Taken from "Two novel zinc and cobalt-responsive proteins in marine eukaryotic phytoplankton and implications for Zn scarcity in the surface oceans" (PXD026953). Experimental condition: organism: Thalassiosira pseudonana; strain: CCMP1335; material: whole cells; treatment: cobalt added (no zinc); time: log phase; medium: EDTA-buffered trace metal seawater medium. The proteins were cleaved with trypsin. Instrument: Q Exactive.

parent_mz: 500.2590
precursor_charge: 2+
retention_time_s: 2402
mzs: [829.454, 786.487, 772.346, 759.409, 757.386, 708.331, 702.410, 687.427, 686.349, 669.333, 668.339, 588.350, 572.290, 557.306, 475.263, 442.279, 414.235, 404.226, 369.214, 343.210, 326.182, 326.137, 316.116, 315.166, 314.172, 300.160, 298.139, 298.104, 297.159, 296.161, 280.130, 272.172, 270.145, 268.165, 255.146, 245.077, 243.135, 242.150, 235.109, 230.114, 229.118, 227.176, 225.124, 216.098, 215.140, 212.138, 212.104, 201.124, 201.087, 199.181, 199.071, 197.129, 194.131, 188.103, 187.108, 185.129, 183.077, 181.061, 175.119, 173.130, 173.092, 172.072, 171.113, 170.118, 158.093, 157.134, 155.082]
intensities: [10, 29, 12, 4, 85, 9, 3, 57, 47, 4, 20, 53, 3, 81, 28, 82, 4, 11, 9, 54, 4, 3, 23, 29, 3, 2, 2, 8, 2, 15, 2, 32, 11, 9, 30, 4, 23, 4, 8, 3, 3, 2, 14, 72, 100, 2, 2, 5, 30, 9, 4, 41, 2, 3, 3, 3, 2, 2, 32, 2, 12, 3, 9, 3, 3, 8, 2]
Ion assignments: 175.12 y1, 272.17 y2, 343.21 y3, 442.28 y4, 557.31 y5, 686.35 y6, 757.39 y7, 243.14 b2, 314.17 b3, 158.09 y1-17, 255.15 y2-17, 326.18 y3-17, 668.34 y6-18, 225.12 b2-18, 296.16 b3-18, 215.14 a2, 157.13 int LA-28, 171.11 int VA, 173.09 int AE-28, 183.08 int AE-18, 185.13 int LA, 201.09 int AE, 245.08 int ED, 268.17 int VAP, 298.10 int AED-18, 316.12 int AED
Proposed sequence: ELAEDVAPR
Reliability: 99%
Mods: none
Elemental formula: C42H70N12O16
Monoisotopic mass: 998.5033 Da
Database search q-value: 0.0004
Residues whose order the peaks leave open: E1-L2